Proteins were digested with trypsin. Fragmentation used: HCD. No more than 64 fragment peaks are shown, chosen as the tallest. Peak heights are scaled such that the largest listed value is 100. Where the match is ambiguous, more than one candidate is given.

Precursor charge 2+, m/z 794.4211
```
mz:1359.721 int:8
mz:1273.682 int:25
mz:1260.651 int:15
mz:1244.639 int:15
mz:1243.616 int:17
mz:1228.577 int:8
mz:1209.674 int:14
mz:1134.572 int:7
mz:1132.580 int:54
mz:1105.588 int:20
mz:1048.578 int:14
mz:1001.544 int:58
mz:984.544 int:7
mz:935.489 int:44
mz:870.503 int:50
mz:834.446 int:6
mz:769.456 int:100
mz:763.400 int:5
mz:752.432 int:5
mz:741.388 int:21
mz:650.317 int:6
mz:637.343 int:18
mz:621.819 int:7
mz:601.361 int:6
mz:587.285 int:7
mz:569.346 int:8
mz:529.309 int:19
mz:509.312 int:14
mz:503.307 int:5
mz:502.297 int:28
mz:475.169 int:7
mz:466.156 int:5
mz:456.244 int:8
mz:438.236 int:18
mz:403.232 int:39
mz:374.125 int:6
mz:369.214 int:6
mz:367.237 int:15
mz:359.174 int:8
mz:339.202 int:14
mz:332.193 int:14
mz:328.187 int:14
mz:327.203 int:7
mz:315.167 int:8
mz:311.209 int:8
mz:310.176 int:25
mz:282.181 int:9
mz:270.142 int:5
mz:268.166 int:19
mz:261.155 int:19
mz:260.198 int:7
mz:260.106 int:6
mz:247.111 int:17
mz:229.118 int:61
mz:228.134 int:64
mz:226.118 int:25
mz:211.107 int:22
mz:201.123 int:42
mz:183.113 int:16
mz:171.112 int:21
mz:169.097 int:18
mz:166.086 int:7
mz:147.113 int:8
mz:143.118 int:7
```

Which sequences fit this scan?
#1 EVVQMMTPAVVAANK 0.90

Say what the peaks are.
| m/z | ion |
|---|---|
| 769.456 | y8 |
| 228.134 | int. VQ |
| 229.118 | b2 |
| 1001.544 | y10 |
| 1132.580 | y11 |
| 870.503 | y9 |
| 201.123 | a2 |
| 403.232 | y4 |
| 502.297 | y5 |
| 310.176 | b3-H2O |
| 211.107 | b2-H2O |
| 171.112 | int. AV |
| 268.166 | int. PAV |
| 261.155 | y2 |
| 438.236 | b4-H2O |
| 169.097 | int. PA |
| 1243.616 | y12-NH3 |
| 1260.651 | y12 |
| 328.187 | b3 |
| 332.193 | y3 |
| 147.113 | y1 |
| 315.167 | y3-NH3 |
| 359.174 | int. VQM |
| 456.244 | b4 |
| 1359.721 | y13 |
| 621.819 | y12-H2O++ |
| 327.203 | int. VVQ |
| 143.118 | int. AV-CO |
| 587.285 | b5 |
| 601.361 | y6 |
| 260.106 | int. QM |
| 369.214 | int. TPAV |
| 270.142 | int. TPA |
| 752.432 | y8-NH3 |

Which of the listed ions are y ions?
y1, y2, y3, y4, y5, y6, y8, y9, y10, y11, y12 and y13.

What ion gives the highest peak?
That peak, m/z 769.456, is y8: the last 8 residues (PAVVAANK), charge 1+.

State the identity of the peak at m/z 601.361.
The ion y6 gives the peak at m/z 601.361; it corresponds to the last 6 residues (VVAANK), charge 1+.

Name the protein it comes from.
Electron transfer flavoprotein subunit beta (B9G79_00050, A0A1Z3N3K9, Bdellovibrio bacteriovorus), residues 166 to 180 (not unique: other genes encoding it, 1).